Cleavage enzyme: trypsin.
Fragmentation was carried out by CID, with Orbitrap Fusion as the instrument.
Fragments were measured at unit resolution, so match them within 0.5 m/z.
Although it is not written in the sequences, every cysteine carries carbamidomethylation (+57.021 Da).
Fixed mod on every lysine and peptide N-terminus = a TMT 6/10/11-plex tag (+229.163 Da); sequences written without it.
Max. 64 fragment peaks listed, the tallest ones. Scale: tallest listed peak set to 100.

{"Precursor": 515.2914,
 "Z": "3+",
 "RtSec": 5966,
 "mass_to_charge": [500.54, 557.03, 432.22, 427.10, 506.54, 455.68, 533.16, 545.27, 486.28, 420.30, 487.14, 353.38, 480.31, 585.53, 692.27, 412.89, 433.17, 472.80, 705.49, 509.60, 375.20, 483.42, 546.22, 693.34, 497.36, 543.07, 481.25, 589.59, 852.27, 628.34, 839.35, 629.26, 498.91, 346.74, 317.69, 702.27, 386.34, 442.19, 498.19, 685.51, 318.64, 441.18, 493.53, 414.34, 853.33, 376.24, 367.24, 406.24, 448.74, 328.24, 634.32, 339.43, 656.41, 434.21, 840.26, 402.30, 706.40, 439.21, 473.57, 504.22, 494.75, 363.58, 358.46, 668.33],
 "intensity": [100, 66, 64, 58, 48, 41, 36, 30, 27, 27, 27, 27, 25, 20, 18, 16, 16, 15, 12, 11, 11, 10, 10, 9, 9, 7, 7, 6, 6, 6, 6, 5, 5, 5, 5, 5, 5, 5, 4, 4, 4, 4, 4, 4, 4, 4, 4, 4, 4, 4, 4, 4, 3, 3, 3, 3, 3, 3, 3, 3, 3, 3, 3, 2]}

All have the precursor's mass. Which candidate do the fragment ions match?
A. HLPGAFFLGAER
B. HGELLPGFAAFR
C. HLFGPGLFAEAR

A, which is HLPGAFFLGAER.

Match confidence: near certain, 99%
Interpreted peaks: 375.20 = y3 | 432.22 = y4 | 545.27 = y5 | 692.27 = y6 | 346.74 = y6^2 | 839.35 = y7 | 420.30 = y7^2 | 455.68 = y8^2 | 533.16 = y10^2 | 367.24 = b1 | 480.31 = b2 | 634.32 = b4 | 705.49 = b5 | 353.38 = b5^2 | 427.10 = b6^2 | 500.54 = b7^2 | 557.03 = b8^2 | 585.53 = b9^2 | 509.60 = prec-18^3 | 376.24 = y3 iso1 | 433.17 = y4 iso1 | 481.25 = b2 iso1 | 546.22 = y5 iso1 | 693.34 = y6 iso1 | 706.40 = b5 iso1 | 840.26 = y7 iso1